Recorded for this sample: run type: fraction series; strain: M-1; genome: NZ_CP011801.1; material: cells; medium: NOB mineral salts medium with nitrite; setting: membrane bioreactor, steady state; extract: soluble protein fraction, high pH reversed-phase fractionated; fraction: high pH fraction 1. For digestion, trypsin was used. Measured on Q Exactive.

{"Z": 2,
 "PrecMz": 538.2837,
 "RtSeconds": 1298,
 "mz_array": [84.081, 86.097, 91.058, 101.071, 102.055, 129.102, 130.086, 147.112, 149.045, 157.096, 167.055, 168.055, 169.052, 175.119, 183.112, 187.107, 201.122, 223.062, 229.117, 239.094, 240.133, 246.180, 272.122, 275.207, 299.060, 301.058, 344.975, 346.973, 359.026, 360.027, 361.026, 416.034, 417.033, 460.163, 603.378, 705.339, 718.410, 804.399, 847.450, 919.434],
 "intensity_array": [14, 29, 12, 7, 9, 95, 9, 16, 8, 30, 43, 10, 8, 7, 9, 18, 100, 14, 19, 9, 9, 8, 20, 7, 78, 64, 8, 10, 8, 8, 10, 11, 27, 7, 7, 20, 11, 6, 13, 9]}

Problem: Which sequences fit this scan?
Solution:
#1 DLEDSIQKK	0.99

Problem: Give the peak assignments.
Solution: y1 at 147.112 | y2 at 275.207 | y5 at 603.378 | y6 at 718.410 | y7 at 847.450 | b2 at 229.117 | y1-H2O at 129.102 | y1-NH3 at 130.086 | a2 at 201.122 | imm(K-NH3) at 84.081 | imm(L/I) at 86.097 | imm(Q) at 101.071 | imm(E) at 102.055